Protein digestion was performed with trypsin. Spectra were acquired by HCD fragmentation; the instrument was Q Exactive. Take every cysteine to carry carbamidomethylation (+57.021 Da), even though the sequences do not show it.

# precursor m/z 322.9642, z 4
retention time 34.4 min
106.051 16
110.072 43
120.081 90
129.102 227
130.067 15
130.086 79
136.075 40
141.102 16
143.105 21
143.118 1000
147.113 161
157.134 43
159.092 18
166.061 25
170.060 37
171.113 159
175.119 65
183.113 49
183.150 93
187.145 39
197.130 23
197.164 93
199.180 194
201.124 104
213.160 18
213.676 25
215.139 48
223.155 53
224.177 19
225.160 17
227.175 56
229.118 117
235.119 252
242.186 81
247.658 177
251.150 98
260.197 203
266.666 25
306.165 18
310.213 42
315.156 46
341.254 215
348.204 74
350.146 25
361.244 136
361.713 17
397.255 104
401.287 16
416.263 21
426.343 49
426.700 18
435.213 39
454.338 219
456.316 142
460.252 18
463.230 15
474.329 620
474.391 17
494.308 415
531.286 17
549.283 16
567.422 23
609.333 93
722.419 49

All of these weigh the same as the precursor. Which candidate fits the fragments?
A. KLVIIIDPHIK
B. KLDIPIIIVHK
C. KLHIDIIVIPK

Chosen: A (KLVIIIDPHIK). The counts of b and y ions that match are 12 for A, 2 for B and 3 for C.

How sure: secure, 99%
Peak annotations:
  110.072 Imm-H
  129.102 y1-H2O
  130.086 y1-NH3
  147.113 y1
  224.177 b2-H2O
  225.160 b2-NH3
  242.186 b2
  247.658 y4^2+
  260.197 y2
  341.254 b3
  348.204 internal PHI
  350.146 internal DPH
  361.713 y6^2+
  397.255 y3
  426.343 a4
  454.338 b4
  463.230 internal IDPH
  494.308 y4
  567.422 b5
  609.333 y5
  722.419 y6